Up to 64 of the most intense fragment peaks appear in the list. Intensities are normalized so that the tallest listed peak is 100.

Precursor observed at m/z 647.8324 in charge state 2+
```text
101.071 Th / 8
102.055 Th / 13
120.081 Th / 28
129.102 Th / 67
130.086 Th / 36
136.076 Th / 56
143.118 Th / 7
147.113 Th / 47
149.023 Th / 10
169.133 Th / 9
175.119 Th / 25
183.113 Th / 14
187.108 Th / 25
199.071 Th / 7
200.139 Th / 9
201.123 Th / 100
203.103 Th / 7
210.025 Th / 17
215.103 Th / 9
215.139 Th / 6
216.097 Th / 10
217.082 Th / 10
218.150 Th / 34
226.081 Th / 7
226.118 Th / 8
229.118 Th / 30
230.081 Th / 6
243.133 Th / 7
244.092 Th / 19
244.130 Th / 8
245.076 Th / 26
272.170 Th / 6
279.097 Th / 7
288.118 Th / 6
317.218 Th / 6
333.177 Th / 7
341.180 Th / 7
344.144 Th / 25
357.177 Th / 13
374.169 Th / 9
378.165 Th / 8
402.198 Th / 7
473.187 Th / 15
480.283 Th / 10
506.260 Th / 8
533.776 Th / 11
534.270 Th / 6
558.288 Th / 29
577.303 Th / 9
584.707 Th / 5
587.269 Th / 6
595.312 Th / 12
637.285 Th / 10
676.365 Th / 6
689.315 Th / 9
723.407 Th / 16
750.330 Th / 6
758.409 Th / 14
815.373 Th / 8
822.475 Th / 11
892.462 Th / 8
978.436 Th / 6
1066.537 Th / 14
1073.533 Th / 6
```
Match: DLDEVKDYVAK (99%)
Calculated mass: 1293.6452 Da; Precursor mass error: +3.9 ppm; Share of listed intensity explained: 61%; Source protein: Myotrophin (MTPN, P58546); Position in protein: 14-24; Organism: Homo sapiens; Observed mass: 1293.650 Da
Fragment matches:
  102.06 imm(E)
  129.10 y1-H2O
  130.09 y1-NH3
  136.08 imm(Y)
  147.11 y1
  200.14 y2-H2O
  201.12 a2
  217.08 DE-CO internal
  218.15 y2
  229.12 b2
  244.13 KD internal
  245.08 DE internal
  279.10 DY internal
  317.22 y3
  344.14 b3
  378.17 DYV internal
  473.19 b4
  480.28 y4
  506.26 VKDY internal
  533.78 y9²⁺
  577.30 y5-H2O
  595.31 y5
  723.41 y6
  815.37 b7
  822.48 y7
  978.44 b8
  1066.54 y9

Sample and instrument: Biological source: Homo sapiens. For these spectra the fragmentation method was HCD.